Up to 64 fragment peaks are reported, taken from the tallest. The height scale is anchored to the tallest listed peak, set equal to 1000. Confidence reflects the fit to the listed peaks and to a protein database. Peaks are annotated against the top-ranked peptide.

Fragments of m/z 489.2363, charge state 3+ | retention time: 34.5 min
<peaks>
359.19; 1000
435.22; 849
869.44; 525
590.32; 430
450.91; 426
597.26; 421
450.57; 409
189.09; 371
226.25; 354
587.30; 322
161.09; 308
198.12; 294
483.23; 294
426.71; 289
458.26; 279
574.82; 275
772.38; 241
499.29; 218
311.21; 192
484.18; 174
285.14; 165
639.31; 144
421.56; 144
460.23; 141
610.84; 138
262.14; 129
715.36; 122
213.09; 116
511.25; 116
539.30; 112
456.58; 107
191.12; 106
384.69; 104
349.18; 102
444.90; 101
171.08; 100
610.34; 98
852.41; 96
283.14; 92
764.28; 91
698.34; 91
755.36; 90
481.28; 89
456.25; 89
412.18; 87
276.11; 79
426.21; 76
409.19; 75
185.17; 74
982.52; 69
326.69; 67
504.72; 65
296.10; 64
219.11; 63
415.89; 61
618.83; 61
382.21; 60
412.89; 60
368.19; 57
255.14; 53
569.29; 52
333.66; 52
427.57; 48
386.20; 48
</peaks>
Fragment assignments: y2 +DK 262.14, y3 +P 359.19, y4 +V 458.26, y5 +E 587.30, y6 +Q 715.36, y7 +G 772.38, y8 +P 869.44, y8++ 435.22, y9 +I 982.52, y11++ +S[Phospho]K 639.31, y12+++ +T 460.23, b2 +ST 189.09, b4 +S[Phospho]K 484.18, b5 +I 597.26, b9++ 504.72, y5-H2O 569.29, y6-NH3 698.34, y6-H2O++ 349.18, y7-NH3 755.36, y8-NH3 852.41, y8-NH3++ 426.71, y11-H3PO4++ 590.32, b2-H2O 171.08, b4-H3PO4 386.20, b5-H3PO4 499.29, a2 161.09, p-H2O+++ 483.23, int PD 213.09, int PGQ 283.14, int S[Phospho]K 296.10, int S[Phospho]KI 409.19, int PGQE 412.18, int PGQEV 511.25
First choice: STS[Phospho]KIPGQEVPDK, probability 0.98
Modified residues: phosphorylation on S3
Calculated monoisotopic mass: 1464.6861 Da
Precursor error: +0.6 ppm
Matched intensity: 65%
Cleavages seen: 10 of 12
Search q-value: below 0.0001
Taxon: Arabidopsis thaliana
Stretches of unproven order: S3-K4, D12-K13

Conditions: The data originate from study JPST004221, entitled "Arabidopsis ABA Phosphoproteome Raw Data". Source organism: Arabidopsis thaliana. The digesting enzyme was trypsin. The instrument was Q Exactive, and the fragmentation method was HCD.